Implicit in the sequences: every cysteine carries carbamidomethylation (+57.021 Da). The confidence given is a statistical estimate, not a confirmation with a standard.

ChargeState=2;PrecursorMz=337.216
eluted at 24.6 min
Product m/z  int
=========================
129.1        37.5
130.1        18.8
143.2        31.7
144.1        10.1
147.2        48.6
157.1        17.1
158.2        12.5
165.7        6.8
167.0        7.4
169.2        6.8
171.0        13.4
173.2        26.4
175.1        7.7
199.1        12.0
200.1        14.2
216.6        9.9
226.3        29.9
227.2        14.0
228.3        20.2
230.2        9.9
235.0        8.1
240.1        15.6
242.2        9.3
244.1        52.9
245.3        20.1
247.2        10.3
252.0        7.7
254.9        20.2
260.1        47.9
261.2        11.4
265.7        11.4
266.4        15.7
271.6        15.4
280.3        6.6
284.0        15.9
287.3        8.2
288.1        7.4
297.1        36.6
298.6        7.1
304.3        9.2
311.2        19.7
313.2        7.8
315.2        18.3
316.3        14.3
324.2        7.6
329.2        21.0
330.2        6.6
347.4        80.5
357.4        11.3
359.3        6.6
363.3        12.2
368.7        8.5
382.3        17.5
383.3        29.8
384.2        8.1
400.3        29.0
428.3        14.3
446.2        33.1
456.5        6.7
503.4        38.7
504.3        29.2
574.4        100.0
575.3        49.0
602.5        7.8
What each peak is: 129.1 = y1-H2O | 143.2 = a2 | 147.2 = y1 | 171.0 = b2 | 200.1 = a3 | 228.3 = b3 | 242.2 = y2-H2O | 260.1 = y2 | 297.1 = b4-H2O | 315.2 = b4 | 359.3 = y3 | 446.2 = y4 | 503.4 = y5 | 574.4 = y6 | 575.3 = y6 isotope
Suggested sequence: VAGSVLK (0.50); or VAAALTK (0.45)
Different peptides fit this precursor.

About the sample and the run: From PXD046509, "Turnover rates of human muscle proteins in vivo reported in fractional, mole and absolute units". The biological material was derived from Homo sapiens. Three physically active volunteers drank deuterium oxide daily for 12 days, with vastus lateralis biopsies taken on days 8 and 12. Label-free proteomics measured protein abundance and fractional turnover from peptide mass isotopomer changes, to compare turnover in fractional, molar and absolute units. Experimental condition: material: vastus lateralis muscle; clinical group: healthy, physically active; treatment: daily deuterium oxide (D2O) intake; time: day 8 of D2O intake. Proteolytic enzyme: trypsin. Note that the data were acquired on Q Exactive HF with HCD fragmentation. Expect fragment mass errors of up to 0.5 m/z.